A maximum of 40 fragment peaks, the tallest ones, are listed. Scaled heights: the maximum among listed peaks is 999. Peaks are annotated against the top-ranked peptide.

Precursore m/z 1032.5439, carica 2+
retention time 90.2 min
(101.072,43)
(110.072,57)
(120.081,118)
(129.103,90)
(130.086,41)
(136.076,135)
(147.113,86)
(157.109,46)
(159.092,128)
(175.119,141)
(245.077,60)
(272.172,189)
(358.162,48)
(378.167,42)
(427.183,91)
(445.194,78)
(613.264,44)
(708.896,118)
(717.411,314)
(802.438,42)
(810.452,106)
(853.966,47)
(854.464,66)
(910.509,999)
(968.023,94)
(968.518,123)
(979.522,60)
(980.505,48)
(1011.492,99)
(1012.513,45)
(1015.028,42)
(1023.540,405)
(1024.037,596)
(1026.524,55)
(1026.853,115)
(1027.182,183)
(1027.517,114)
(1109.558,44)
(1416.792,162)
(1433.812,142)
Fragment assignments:
110.072  immonium H
120.081  immonium F
157.109  y1-H2O
159.092  immonium W
175.119  y1
245.077  b2
272.172  y2
358.162  b3
427.183  b4-H2O
445.194  b4
613.264  b5-H2O
708.896  y13-NH3^2
717.411  y13^2
810.452  y14^2
853.966  y15^2
854.464  y15^2 M+1
910.509  y16^2
968.023  y17^2
968.518  y17^2 M+1
979.522  y8-NH3
1023.540  prec-H2O^2
1024.037  prec-NH3^2
1416.792  y13-NH3
1433.812  y13
Candidate: EDLSWPGLAVGNLFHRPR [90%]
Modified residues: none
Formula: C94H142N28O25
Theoretical neutral mass: 2063.0701 Da
Mass error: +1.5 ppm
Share of listed intensity explained: 78%
Backbone bonds with an ion: 7 of 17
From protein: Renin receptor (ATP6AP2, O75787)
Protein's organism: Homo sapiens
Order not shown by the fragments: P6-R16

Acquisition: The sample was obtained from Homo sapiens. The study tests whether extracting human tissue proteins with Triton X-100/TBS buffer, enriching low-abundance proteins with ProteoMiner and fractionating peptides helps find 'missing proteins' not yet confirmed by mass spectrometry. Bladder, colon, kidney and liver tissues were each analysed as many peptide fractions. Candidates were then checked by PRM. Recorded for this sample: material: bladder tissue; method: LC-MS/MS, Q Exactive HF. Digestion protease: trypsin. Fragmentation mode: HCD.